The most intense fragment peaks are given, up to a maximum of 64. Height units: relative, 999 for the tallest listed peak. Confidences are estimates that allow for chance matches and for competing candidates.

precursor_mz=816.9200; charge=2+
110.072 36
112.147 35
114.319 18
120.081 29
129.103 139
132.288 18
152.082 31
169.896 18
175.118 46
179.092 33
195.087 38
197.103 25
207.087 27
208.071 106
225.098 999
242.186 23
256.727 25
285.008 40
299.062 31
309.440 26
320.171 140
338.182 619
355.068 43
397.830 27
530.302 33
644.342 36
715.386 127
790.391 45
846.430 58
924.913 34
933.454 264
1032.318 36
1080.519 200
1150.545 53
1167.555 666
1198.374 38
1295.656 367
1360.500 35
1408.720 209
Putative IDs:
  SHLKSFSMANGLNAR, high, 99%
Mods: none
Precursor mass error: +3.2 ppm
Intensity explained: 83%
Residues whose order the peaks leave open: S1-H2, G11-A14
Annotated peaks:
mz,ion
175.118,y1 +R
530.302,y5
644.342,y6 +N
715.386,y7 +A
846.430,y8 +M
933.454,y9 +S
1080.519,y10 +F
1167.555,y11 +S
1295.656,y12 +K
1408.720,y13 +L
225.098,b2 +SH
338.182,b3 +L
1150.545,y11-NH3
207.087,b2-H2O
320.171,b3-H2O
197.103,a2
242.186,LK internal
110.072,imm. H
120.081,imm. F

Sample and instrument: In terms of species, the sample is from Homo sapiens. Protein cleavage by trypsin. Fragmented using HCD.